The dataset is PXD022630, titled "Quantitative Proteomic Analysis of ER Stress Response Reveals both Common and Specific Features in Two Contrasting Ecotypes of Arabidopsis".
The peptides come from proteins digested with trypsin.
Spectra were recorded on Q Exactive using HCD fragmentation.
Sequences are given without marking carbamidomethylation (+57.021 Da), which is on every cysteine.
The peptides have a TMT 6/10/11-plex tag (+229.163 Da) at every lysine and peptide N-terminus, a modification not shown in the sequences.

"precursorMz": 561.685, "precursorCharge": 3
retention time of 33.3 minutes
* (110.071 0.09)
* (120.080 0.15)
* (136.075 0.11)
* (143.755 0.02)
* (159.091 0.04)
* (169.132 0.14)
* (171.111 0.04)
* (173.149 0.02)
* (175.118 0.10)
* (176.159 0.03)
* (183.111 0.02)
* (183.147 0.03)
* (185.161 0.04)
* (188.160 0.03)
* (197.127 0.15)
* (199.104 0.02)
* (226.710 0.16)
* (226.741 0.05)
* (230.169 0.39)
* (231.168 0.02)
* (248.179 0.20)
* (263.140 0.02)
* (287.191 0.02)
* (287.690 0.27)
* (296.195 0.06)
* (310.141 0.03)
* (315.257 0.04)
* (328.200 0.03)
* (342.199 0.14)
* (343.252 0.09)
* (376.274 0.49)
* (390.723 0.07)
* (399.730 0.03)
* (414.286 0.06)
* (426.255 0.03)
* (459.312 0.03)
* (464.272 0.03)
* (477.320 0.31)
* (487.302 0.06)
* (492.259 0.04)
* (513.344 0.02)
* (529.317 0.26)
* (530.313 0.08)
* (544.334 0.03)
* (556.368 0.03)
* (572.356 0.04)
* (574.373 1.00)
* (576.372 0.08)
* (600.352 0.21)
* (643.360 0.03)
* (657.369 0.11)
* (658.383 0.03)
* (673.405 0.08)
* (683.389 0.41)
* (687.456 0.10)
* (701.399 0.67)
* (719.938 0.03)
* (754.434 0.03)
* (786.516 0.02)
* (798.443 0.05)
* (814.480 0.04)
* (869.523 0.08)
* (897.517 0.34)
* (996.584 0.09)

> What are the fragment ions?
y1 +K	376.274
y2 +T	477.320
y3 +P	574.373
y3 2+	287.690
y4 +I	687.456
b1 +L	343.252
b2 +A	414.286
b3 +D	529.317
b4 +A	600.352
b5 +T	701.399
b7 +PV	897.517
b8 +V	996.584
y2-H2O	459.312
y3-H2O	556.368
b5-H2O	683.389
a1	315.257
a4	572.356
a5	673.405
a7	869.523
internal PV-CO	169.132
internal TP-CO	171.111
internal PV	197.127
internal TP	199.104
internal PVV	296.195
whole tag	230.169
whole tag isotope	231.168
b3 isotope	530.313

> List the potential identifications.
LADATPVVIPTK, near certain

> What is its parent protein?
Bifunctional aspartate aminotransferase and glutamate/aspartate-prephenate aminotransferase (PAT, Q9SIE1), residues 202 to 213 (shared; other genes: 1).